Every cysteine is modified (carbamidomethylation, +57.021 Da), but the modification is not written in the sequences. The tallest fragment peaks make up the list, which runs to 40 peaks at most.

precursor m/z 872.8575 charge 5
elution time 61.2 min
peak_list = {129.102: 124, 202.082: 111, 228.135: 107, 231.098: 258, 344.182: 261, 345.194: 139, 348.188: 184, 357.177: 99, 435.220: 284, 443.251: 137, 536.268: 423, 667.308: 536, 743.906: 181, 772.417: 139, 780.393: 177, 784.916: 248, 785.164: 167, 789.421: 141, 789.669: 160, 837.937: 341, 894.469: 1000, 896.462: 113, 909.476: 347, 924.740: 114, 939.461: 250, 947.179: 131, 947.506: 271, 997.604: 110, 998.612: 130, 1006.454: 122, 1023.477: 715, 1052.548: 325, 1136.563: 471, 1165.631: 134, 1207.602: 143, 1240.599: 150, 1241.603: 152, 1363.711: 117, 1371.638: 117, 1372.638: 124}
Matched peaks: 348.19 (y3 +SNK); 435.22 (y4 +S); 536.27 (y5 +T); 667.31 (y6 +M); 780.39 (y7 +L); 1023.48 (y9 +EN); 1136.56 (y10 +I); 1207.60 (y11 +A); 231.10 (b2 +TE); 344.18 (b3 +L); 443.25 (b4 +V); 743.91 (b12(2+)); 772.42 (b13(2+) +G); 837.94 (b14(2+) +M); 1363.71 (b24(2+)); 909.48 (b24(3+)); 129.10 (y1-H2O); 1006.45 (y9-NH3); 202.08 (internal NS); 228.14 (internal VQ); 357.18 (internal IEN)
Top hit: TELVQKFHVQYLGMLPVDKPVGMDILNSAIENLMTSSNK [fairly high, 90%]
Calculated monoisotopic mass: 4359.2317 Da
Error: +4.5 ppm
Neutral mass: 4359.251 Da

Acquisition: Source species: Homo sapiens. Peptides were produced with trypsin as the protease. Fragmentation was carried out by HCD.